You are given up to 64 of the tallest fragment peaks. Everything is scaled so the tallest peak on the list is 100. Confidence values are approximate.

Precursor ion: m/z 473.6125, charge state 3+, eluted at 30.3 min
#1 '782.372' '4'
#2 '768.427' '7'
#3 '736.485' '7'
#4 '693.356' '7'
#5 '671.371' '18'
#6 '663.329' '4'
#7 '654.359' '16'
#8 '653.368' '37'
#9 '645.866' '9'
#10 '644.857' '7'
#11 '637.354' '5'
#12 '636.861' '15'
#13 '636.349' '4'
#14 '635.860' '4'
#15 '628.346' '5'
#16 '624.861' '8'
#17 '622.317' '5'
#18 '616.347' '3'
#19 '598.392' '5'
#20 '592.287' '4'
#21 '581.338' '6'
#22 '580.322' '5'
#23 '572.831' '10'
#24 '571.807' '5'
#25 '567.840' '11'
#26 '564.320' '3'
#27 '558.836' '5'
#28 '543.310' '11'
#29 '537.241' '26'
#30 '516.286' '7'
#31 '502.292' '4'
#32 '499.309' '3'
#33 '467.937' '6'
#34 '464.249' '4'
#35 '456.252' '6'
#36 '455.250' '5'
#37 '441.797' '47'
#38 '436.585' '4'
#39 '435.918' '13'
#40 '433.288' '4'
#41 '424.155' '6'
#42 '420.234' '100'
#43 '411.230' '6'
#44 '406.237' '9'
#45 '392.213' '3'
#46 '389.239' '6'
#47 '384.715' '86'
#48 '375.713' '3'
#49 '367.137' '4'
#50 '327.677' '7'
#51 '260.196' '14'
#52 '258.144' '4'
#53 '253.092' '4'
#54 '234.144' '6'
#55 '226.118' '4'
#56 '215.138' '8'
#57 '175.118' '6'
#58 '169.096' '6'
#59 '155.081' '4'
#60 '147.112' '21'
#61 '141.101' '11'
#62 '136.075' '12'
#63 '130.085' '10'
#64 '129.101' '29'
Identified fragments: 129.10 y1-H2O, 130.09 y1-NH3, 147.11 y1, 258.14 y2-NH3, 367.14 internal NHD, 424.16 internal GNHD, 433.29 y7-NH3 2+, 435.92 y11 3+, 441.80 y7 2+, 467.94 parent-NH3 3+, 499.31 y8 2+, 516.29 b9 2+, 537.24 b5, 558.84 y9-H2O 2+, 564.32 b10-NH3 2+, 567.84 y9 2+, 572.83 b10 2+, 598.39 y5, 616.35 y10-NH3 2+, 624.86 y10 2+, 628.35 b11-NH3 2+, 636.86 b11 2+, 644.86 y11-NH3 2+, 653.37 y11 2+
Possible peptides:
1) IGNHDKRPLLQK, probability 0.99
PTMs: none
Chemical formula: C62H107N21O17
Calculated mass: 1417.8154 Da
Intensity explained: 40%
Neutral mass: 1417.816 Da
Stretches of unproven order: K6-R7, P8-L9

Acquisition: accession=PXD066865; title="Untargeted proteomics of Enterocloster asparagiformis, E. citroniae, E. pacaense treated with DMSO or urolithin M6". Enzyme: trypsin. The experiment used Orbitrap Fusion as its mass spectrometer.